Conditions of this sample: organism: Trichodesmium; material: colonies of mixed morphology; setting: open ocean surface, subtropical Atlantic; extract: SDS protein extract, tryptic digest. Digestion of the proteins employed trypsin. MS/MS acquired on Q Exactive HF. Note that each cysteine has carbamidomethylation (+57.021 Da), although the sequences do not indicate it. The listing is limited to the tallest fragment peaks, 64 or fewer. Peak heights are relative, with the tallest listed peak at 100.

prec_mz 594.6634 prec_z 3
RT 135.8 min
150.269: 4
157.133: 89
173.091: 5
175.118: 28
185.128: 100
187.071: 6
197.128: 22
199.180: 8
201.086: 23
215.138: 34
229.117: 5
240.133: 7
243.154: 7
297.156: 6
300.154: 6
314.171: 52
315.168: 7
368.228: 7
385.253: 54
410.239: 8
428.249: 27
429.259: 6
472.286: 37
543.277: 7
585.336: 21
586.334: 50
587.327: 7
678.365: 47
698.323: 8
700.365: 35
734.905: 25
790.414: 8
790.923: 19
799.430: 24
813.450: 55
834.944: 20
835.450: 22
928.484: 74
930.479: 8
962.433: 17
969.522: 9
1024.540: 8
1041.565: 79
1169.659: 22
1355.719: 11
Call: no peptide assigned
Neutral mass: 1780.968 Da